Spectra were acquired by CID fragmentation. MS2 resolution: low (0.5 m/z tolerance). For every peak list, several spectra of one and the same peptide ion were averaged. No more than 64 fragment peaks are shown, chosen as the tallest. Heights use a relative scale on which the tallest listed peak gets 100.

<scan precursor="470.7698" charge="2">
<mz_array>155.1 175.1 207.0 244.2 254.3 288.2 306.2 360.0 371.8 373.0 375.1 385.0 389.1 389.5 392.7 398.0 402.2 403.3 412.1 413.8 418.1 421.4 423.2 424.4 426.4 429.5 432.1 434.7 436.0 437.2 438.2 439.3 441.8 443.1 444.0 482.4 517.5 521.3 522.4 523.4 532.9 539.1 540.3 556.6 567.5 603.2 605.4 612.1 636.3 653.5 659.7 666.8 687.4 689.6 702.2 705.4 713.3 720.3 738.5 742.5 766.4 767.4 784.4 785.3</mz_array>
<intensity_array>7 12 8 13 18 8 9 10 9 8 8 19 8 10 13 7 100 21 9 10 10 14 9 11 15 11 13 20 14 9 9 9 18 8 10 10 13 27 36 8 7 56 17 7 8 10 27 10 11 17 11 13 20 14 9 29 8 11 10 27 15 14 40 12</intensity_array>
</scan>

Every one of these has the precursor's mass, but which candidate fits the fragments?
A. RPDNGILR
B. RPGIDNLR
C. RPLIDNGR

The answer is B, RPGIDNLR.

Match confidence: 0.99
Annotated peaks:
ion	m/z
y1+	175.1
y2+	288.2
y3+	402.2
y6+	687.4
y7+	784.4
y7++	392.7
b5+	539.1
b7+	766.4
b5-H2O+	521.3
b6-NH3+	636.3
y3+ isotope	403.3
y7+ isotope	785.3